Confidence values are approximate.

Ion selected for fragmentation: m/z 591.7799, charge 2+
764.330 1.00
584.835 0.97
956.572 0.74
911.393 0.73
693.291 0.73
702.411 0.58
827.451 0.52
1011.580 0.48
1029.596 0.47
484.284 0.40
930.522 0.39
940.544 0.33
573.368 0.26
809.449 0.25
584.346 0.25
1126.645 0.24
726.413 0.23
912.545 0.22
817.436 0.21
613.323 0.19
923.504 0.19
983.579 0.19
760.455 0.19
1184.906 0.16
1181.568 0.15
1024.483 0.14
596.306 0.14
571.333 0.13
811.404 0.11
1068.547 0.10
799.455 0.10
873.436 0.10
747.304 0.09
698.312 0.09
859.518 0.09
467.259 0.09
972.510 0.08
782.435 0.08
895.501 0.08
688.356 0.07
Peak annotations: {"693.291": "y_5", "764.330": "y_6", "911.393": "y_7", "1024.483": "y_8", "747.304": "y_6-NH3"}
Peptide: SALFAGNEW[+31.9898]R
Confidence: less likely

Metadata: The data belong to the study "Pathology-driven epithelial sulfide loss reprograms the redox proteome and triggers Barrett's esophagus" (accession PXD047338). Sample species: Homo sapiens. Conditions of this sample: material: esophageal biopsy. The protease here was trypsin. Note that the instrument was timsTOF Pro 2.